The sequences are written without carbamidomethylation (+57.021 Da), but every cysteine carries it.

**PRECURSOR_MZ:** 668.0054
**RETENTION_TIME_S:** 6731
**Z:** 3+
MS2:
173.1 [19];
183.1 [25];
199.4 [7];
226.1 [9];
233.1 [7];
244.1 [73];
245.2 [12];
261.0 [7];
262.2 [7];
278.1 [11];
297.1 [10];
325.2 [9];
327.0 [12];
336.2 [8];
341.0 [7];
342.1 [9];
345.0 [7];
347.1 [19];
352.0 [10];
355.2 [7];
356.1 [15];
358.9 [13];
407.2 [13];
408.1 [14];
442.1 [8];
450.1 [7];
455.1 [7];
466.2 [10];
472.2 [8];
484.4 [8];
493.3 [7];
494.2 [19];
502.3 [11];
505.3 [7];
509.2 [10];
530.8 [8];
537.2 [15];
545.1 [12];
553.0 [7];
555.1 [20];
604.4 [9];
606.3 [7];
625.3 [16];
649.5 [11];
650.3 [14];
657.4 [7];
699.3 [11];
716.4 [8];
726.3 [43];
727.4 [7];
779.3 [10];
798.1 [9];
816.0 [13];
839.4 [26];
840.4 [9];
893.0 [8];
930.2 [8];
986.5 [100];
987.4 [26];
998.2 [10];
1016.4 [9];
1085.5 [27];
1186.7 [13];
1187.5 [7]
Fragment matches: {"347.1": "y3 +GE(me)K", "494.2": "y4 +F", "625.3": "y5 +M", "726.3": "y6 +T", "839.4": "y7 +L", "986.5": "y8 +F", "1085.5": "y9 +V", "1186.7": "y10 +T", "345.0": "b4", "442.1": "b5 +P", "1016.4": "b10", "509.2": "b10 2+", "183.1": "b2-H2O", "327.0": "b4-H2O", "537.2": "b6-H2O", "450.1": "b9-H2O 2+", "173.1": "a2", "727.4": "y6 iso1", "840.4": "y7 iso1", "987.4": "y8 iso1", "1187.5": "y10 iso1"}
Peptide call: EASGPINFTVFLTMFGE(me)K, probability 0.80 or EASGPINFTVFLTMFGEK(me), probability 0.05
The doubt is over which residue is modified.
Precursor neutral mass: 2000.994 Da

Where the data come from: Species of origin: Homo sapiens. The sample: material: skeletal muscle biopsy; clinical group: healthy (no neuromuscular disorder); extract: whole tissue protein lysate, tryptic digest. Proteolysis was carried out with trypsin. Instrument: Orbitrap Fusion Lumos (fragmentation by HCD). Fragment tolerance: 0.5 m/z.